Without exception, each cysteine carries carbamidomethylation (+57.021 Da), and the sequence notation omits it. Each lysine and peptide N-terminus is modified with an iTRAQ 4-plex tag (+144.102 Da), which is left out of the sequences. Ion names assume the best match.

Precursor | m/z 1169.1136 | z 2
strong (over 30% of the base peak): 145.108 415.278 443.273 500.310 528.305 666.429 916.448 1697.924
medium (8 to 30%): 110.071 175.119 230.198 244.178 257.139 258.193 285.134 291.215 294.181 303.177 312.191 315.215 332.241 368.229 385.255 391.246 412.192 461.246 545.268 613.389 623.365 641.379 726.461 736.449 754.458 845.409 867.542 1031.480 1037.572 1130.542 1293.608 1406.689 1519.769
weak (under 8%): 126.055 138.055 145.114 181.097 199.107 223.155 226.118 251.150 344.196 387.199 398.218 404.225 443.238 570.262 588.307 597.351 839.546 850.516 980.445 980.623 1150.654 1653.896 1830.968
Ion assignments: 175.119: y1, 303.177: y2, 404.225: y3, 980.445: y9, 258.193: b1, 315.215: b2, 443.273: b3, 641.379: b5, 754.458: b6, 867.542: b7, 980.623: b8, 387.199: y3-NH3, 588.307: y5-CH4SO, 845.409: y8-CH4SO, 916.448: y9-CH4SO, 1031.480: y10-CH4SO, 1130.542: y11-CH4SO, 1293.608: y12-CH4SO, 1406.689: y13-CH4SO, 1519.769: y14-CH4SO, 1830.968: y17-CH4SO, 623.365: b5-H2O, 736.449: b6-H2O, 850.516: b7-NH3, 230.198: a1, 415.278: a3, 726.461: a6, 839.546: a7, 294.181: int(PTL-H2O), 312.191: int(PTL), 145.108: whole tag
Sequence: IGQPTLLLYVDAGAETM(ox)TQR [0.99]
Modified residues: oxidation on M17; Formula: C99[13C]3H169N26[15N]O33S; Theoretical neutral mass: 2336.2168 Da; Backbone bonds with an ion: 11 of 19; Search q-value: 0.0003; Protein match: Adenylate kinase isoenzyme 1 (Ak1, Q9R0Y5); Protein positions: 109-128; Taxon: Mus musculus; Precursor neutral mass: 2336.213 Da; Order not fixed by the main ion series: P4-T5, Y9-D11, A12-M17

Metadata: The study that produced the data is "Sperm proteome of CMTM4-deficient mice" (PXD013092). Species of origin: Mus musculus. Sample conditions: material: sperm; itraq mix: Cmtm4 knockout and wild type. The protein sample was treated with trypsin for digestion. Measurements were performed with Q Exactive as the instrument.